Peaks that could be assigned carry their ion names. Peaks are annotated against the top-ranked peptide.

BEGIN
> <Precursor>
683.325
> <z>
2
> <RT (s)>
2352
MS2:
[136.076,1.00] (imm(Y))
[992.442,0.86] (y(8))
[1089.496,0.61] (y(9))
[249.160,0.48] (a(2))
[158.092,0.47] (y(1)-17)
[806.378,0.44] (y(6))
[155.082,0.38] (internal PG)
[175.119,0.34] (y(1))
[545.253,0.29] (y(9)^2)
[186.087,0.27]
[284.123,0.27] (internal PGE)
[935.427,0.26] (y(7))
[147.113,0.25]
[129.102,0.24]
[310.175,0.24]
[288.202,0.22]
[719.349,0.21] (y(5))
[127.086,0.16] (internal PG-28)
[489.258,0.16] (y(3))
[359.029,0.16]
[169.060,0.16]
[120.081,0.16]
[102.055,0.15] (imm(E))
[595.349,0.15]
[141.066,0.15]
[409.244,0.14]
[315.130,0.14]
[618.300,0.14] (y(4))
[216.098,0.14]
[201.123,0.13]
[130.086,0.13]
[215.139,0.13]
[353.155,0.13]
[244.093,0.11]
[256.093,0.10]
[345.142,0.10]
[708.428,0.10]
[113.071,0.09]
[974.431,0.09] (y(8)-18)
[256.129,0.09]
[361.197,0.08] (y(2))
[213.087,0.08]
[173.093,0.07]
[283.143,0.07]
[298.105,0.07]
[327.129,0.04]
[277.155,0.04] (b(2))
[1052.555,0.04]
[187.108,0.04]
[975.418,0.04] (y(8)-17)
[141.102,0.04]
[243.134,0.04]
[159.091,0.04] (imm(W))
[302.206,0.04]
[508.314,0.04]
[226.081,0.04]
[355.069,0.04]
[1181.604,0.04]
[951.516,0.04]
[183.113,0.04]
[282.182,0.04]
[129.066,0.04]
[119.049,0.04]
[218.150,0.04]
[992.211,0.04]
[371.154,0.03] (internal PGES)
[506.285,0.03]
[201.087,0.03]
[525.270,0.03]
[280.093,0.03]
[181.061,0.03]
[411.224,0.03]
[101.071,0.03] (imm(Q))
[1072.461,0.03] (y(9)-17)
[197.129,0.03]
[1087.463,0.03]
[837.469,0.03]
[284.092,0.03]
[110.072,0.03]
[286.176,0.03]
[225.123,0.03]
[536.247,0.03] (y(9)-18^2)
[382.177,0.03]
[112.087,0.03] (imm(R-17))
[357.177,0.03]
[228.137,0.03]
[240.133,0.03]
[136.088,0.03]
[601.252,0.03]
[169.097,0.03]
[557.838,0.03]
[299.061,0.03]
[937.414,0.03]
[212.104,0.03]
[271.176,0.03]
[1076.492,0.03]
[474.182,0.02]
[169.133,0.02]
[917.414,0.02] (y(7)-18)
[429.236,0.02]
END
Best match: YLPGESTEQWR
Conf.: near certain
Mods: none | Share of listed intensity explained: 56% | Bonds covered: 9 of 10 | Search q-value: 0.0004 | Protein match: Uncharacterized protein (PTTT1_LOCUS7820, A0A8J9SZT2) | Protein positions: 46-56
Likely interfering peptide: NAETNEISVVYK (2+), giving 147.113 is y(1); 186.087 is b(2); 310.175 is y(2); 315.130 is b(3); 409.244 is y(3); 508.314 is y(4); 595.349 is y(5); 708.428 is y(6); 837.469 is y(7); 951.516 is y(8); 1181.604 is y(10)

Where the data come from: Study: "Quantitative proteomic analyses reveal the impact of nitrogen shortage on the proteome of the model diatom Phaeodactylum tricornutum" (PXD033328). The sample under study is from Phaeodactylum tricornutum. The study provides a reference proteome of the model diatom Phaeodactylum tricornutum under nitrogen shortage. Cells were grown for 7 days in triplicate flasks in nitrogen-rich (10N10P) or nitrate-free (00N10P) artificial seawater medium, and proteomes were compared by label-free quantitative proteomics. 20 µg protein stacked in NuPAGE gel, in-gel trypsin digestion, tip-based strong cation exchange into 4 fractions, C18 desalting; nanoLC (Reprosil C18, 140 min gradient) on Q Exactive HF, data-dependent MS/MS. Sample details: strain: Pt1 CCMP2561; material: cells; time: 7 days. The protease here was trypsin. Acquisition: HCD on Q Exactive HF.